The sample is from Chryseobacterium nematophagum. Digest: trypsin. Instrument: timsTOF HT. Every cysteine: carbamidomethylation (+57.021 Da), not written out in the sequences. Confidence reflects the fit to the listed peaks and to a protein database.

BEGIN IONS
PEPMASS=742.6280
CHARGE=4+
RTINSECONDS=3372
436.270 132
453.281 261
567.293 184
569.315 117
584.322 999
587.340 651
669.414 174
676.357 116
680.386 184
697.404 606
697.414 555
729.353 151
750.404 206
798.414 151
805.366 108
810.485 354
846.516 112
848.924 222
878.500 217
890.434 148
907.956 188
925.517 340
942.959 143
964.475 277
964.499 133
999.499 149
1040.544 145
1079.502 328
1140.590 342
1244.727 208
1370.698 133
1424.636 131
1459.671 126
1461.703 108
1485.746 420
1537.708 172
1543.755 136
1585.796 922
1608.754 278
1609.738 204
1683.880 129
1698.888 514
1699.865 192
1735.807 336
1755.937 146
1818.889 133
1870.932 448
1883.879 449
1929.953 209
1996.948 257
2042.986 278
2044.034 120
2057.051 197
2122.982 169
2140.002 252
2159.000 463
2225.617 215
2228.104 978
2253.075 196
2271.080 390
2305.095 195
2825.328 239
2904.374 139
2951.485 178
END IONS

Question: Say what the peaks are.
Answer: 587.340 -> y5, 750.404 -> y6, 878.500 -> y7, 1140.590 -> y9, 1370.698 -> y11, 1585.796 -> y13, 1698.888 -> y14, 1870.932 -> y16, 964.475 -> y17(2+), 2042.986 -> y18, 1079.502 -> y19(2+), 2271.080 -> y20, 453.281 -> b4, 584.322 -> b5, 697.404 -> b6, 810.485 -> b7, 925.517 -> b8, 1040.544 -> b9, 2140.002 -> y19-18, 2253.075 -> y20-18, 567.293 -> b5-17, 680.386 -> b6-17, 669.414 -> a6, 569.315 -> internal PLNMI

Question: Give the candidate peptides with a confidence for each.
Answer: KPLNMILDDGGDLTNMVFDKYPELTK
Reliability: near certain

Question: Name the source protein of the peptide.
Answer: Adenosylhomocysteinase (ahcY, A0A3M7TG64), residues 128 to 153.